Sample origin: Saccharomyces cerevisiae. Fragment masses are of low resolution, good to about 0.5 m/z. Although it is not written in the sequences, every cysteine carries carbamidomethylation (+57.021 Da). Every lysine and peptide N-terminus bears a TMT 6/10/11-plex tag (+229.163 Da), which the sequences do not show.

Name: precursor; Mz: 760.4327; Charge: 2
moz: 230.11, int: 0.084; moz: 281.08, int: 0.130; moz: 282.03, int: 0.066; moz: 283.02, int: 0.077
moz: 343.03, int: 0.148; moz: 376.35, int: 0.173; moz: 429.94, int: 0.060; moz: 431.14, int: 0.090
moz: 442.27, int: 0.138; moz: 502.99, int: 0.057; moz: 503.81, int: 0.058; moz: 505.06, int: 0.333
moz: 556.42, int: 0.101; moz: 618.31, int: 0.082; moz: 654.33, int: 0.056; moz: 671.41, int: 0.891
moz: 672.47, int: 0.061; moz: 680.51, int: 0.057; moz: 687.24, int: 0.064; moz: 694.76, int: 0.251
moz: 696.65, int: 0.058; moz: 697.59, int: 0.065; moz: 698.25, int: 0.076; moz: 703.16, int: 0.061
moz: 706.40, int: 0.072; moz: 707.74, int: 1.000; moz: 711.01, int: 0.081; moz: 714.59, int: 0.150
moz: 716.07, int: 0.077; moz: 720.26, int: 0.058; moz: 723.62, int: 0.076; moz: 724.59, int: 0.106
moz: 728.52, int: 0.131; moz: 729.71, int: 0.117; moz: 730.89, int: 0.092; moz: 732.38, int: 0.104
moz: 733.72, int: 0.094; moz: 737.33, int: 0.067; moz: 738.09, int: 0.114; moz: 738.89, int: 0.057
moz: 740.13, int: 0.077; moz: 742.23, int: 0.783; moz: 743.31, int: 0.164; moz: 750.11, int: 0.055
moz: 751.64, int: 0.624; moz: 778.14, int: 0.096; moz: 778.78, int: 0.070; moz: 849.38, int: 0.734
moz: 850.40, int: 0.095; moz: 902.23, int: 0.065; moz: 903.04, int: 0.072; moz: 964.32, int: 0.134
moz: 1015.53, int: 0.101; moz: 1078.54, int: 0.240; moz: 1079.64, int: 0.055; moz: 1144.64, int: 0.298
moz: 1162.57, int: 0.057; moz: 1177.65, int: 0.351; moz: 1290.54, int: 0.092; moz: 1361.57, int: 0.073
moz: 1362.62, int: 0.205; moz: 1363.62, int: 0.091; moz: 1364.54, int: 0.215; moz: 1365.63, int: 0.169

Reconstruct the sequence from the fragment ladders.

Precursor: m/z 760.4327; charge: 2+; neutral mass: 1518.851 Da.

Here is the y series, read from the C-terminus and starting from water plus a proton (19.018):
y1 376.35: +357.33 = K(+229.16)
y2 505.06: +128.71 = E
y3 618.31: +113.25 = L/I
y4 778.14: +159.83 = C(+57.02)
y5 849.38: +71.24 = A
y6 964.32: +114.94 = D
y7 1078.54: +114.22 = N
y8 1177.65: +99.11 = V
Delta (MH+ - last y): 342.21 = L/I with the terminal +229.16

b ladder (N-terminus first), start = proton (1.007):
b1 343.03: +342.02 = L/I with the terminal +229.16
b2 442.27: +99.24 = V
b3 556.42: +114.15 = N
b4 671.41: +114.99 = D
b5 742.23: +70.82 = A
b6 902.23: +160.00 = C(+57.02)
b7 1015.53: +113.30 = L/I
b8 1144.64: +129.11 = E
What is left from the last b ion to MH+ less water: 357.21 = K(+229.16)

The matched peptide reads LVNDACIEK and has a calculated mass of 1518.848 Da. The steps do not tell L from I, so the letters chosen there are not shown by the ladders.

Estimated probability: 99%
Fragment assignments:
376.35 → y(1)
505.06 → y(2)
618.31 → y(3)
778.14 → y(4)
849.38 → y(5)
964.32 → y(6)
1078.54 → y(7)
1177.65 → y(8)
343.03 → b(1)
442.27 → b(2)
556.42 → b(3)
671.41 → b(4)
742.23 → b(5)
902.23 → b(6)
1015.53 → b(7)
1144.64 → b(8)
654.33 → b(4)-17
751.64 → p-18(2+)
672.47 → b(4) 13C
743.31 → b(5) 13C
850.40 → y(5) 13C
1079.64 → y(7) 13C